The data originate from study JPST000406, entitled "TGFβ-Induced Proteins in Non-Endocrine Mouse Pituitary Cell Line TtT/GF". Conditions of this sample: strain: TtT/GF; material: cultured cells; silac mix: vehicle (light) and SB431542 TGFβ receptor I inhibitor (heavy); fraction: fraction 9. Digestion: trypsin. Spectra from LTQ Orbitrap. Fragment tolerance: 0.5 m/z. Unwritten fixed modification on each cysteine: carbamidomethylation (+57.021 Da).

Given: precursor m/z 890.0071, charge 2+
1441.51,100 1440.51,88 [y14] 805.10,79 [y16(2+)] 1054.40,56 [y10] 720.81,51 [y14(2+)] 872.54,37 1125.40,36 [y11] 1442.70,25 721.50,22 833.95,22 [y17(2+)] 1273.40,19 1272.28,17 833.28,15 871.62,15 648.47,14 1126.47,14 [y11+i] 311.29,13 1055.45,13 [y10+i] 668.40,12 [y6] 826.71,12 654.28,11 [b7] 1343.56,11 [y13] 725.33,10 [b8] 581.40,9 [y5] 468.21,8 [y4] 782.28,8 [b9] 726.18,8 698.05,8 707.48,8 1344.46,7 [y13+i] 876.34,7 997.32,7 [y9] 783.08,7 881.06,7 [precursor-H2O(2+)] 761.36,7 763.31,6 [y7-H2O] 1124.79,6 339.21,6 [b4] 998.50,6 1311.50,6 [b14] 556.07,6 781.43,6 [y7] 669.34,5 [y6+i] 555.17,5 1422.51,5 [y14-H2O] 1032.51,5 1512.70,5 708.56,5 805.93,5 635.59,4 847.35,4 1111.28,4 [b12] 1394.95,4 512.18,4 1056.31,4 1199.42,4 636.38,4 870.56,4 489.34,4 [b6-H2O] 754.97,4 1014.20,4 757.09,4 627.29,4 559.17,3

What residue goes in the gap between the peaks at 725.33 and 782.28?
The distance between the peaks is 56.95, which fits the residue mass of glycine (G), 57.02.

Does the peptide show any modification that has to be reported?
Yes (a heavy SILAC label on K18).

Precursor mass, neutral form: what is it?
1778.000 Da, calculated as (m/z − 1.00728) × 2.

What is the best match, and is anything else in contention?
IGPAPAFAGDTISLTITK(+6)
Certainty: confident, 99%
Also possible: none in contention